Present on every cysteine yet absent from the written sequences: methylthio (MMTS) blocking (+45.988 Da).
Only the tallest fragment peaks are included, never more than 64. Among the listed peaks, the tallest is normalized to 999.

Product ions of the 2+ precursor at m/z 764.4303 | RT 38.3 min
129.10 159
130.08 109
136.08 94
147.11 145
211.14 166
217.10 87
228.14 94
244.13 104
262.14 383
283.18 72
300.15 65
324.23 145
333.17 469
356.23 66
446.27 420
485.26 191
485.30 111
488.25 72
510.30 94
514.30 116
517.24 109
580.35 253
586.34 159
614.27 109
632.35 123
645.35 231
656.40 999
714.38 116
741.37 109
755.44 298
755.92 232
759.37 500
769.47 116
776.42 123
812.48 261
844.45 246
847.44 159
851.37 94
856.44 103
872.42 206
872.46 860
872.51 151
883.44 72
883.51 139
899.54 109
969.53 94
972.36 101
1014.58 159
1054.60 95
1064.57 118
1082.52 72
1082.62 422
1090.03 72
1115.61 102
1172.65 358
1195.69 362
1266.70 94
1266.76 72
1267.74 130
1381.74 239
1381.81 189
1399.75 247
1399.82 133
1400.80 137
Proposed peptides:
1) KGGLGTMNIPILADK - 0.99
Modifications: none; Intensity explained: 70%; Cleavages seen: 12 of 14; Protein: thioredoxin-dependent peroxiredoxin (Tb09.160.4250, Q38EX8); Observed mass: 1526.846 Da; Order taken from the database: G2-L4
Fragment annotation: y1-H2O at 129.10 | y1-NH3 at 130.08 | y1 at 147.11 | internal-IP at 211.14 | internal-NI at 228.14 | y2-H2O at 244.13 | y2 at 262.14 | internal-LAD at 300.15 | internal-IPI at 324.23 | y3 at 333.17 | b4 at 356.23 | y4 at 446.27 | b10 2+ at 485.26 | b6 at 514.30 | b7 at 645.35 | y6 at 656.40 | b8-H2O at 741.37 | precursor-H2O 2+ at 755.44 | precursor-NH3 2+ at 755.92 | b8 at 759.37 | y7 at 769.47 | b9 at 872.46 | y8 at 883.51 | b10 at 969.53 | y9 at 1014.58 | a11 at 1054.60 | b11-H2O at 1064.57 | b11 at 1082.62 | y10 at 1115.61 | y11 at 1172.65 | b12 at 1195.69 | b13 at 1266.70 | y12-H2O at 1267.74 | b14 at 1381.74 | y14 at 1399.75

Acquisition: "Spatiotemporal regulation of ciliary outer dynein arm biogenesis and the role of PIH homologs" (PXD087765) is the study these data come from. The analysed material came from Trypanosoma brucei. The study examines how PIH proteins, acting as cytoplasmic assembly factors, contribute to outer dynein arm assembly in Trypanosoma brucei. Proximity labelling (BioID) of four PIH proteins was performed, and cytosolic outer dynein arm complexes were pulled down via YFP-tagged intermediate chain IC1 from wild-type and PIH1D1 RNAi-depleted cells (72 h induction) to identify interactors. Enzyme used for proteolysis: trypsin. Data acquired on TripleTOF 5600.